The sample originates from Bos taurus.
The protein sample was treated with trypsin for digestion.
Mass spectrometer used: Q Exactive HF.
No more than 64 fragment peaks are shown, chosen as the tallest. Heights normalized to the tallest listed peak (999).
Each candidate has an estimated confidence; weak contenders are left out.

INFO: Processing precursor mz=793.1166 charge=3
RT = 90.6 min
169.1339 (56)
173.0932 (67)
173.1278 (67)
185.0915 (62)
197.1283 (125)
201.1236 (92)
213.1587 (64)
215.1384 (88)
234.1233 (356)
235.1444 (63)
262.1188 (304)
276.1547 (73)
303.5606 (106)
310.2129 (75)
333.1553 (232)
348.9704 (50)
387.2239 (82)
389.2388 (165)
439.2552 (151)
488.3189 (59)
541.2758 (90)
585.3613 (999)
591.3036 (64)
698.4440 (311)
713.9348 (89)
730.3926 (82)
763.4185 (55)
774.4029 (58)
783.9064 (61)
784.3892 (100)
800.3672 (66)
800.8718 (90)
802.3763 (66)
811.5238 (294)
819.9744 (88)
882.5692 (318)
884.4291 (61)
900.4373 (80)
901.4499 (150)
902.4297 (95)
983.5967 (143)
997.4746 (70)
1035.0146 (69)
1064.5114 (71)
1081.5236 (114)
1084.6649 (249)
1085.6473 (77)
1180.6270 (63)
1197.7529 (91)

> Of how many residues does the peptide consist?
22 amino acid residues.

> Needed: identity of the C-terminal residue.
That is lysine (K).

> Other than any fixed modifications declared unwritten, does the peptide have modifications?
Modifications to report: none.

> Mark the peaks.
276.1547 -> y(2) +EK, 389.2388 -> y(3) +L, 585.3613 -> y(5) +PV, 698.4440 -> y(6) +I, 811.5238 -> y(7) +L, 882.5692 -> y(8) +A, 983.5967 -> y(9) +T, 1084.6649 -> y(10) +T, 1197.7529 -> y(11) +L, 262.1188 -> b(2) +NF, 333.1553 -> b(3) +A, 1081.5236 -> b(10), 802.3763 -> b(8)-NH3, 901.4499 -> b(9)-NH3, 1064.5114 -> b(10)-NH3, 234.1233 -> a(2), 169.1339 -> internal PV-CO, 173.0932 -> internal AT, 197.1283 -> internal PV, 213.1587 -> internal VL, 215.1384 -> internal TL, 310.2129 -> internal IPV, 387.2239 -> internal LTTA, 439.2552 -> internal PVLE

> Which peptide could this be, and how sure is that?
NFATNTLGVYVLTTALIPVLEK - 99%

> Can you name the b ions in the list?
b2, b3 and b10.

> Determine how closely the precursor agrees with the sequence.
The theoretical value, m/z 793.1174, yields a relative error of -1.0 ppm.